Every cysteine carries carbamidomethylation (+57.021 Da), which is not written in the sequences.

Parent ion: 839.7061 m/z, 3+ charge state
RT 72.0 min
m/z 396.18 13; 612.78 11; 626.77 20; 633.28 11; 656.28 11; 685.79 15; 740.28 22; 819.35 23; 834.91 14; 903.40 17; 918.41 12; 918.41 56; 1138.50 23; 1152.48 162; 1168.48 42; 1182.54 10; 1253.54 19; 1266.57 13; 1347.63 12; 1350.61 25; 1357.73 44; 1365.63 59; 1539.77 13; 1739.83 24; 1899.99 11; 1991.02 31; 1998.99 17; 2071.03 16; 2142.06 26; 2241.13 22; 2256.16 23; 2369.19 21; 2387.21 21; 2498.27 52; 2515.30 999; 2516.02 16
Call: M(ox)HSINGYVYGNLPDLSMCMGNK
Confidence: fairly confident, 90%
Next best: none in contention
Mods: oxidation on M1; Elemental formula: C106H165N29O34S4; Precursor mass error: +0.3 ppm; Bonds covered: 7 of 21; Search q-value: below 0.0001; Measured neutral mass: 2516.096 Da; Order not fixed by the main ion series: M1-G6, Y9-G10, P13-S16, M17-K22
Fragment matches: b11++ = 626.77, y11++ = 633.28, b6 = 656.28, y6 = 740.28, b7 = 819.35, b8 = 918.41, b10 = 1138.50, y10 = 1152.48, b12-H2O = 1347.63, b12 = 1365.63
Apparently also in the isolation window: KMNELGEEVKPHFEAIFAAVQK (3+, m/z 839.11): y12 = 1357.73, b13 = 1539.77, b15 = 1739.83, y17 = 1899.99, b18 = 2071.03, b19 = 2142.06, b20 = 2241.13, y20 = 2256.16, b21 = 2369.19, y21 = 2387.21

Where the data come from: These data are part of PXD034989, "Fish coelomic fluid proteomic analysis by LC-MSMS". Protease: trypsin. The measurements were made on timsTOF Pro.